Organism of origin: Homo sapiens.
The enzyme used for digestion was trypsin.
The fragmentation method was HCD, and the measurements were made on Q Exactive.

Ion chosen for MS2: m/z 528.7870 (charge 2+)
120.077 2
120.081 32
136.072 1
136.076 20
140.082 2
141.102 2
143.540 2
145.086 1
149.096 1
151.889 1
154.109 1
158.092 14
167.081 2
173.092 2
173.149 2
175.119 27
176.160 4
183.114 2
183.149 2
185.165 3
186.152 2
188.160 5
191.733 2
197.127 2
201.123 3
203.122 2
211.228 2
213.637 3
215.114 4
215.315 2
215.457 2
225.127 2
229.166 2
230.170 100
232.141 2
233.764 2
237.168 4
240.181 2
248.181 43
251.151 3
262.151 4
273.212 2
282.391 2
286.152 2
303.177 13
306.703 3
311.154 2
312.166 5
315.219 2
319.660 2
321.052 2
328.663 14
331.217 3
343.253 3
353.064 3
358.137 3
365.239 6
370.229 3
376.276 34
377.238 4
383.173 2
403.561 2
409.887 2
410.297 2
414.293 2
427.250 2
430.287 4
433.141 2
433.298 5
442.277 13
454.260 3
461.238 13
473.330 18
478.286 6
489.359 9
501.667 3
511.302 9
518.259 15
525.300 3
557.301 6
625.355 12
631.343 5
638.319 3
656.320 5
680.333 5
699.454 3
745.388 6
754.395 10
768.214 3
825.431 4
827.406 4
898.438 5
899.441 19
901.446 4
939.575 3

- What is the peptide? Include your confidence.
  [TMT6plex]-FTFEAGR
Confidence in the match: confident

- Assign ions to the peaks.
  tag ion 230.170, F immonium 120.081, y1 175.119, y1-NH3 158.092, y3 303.177, b3 625.355, b4 754.395, b2 478.286, y6 680.333, b1 377.238, b5 825.431, y2-NH3 215.114, y3-NH3 286.152, y2 232.141

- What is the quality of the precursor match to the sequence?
  A theoretical m/z of 528.7874 puts the error at -0.8 ppm.

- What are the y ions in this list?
  y1, y2, y3 and y6.

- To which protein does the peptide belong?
  Docking protein 4 (DOK4, Q8TEW6), residues 194 to 200; the same sequence is also encoded elsewhere (other genes: 1).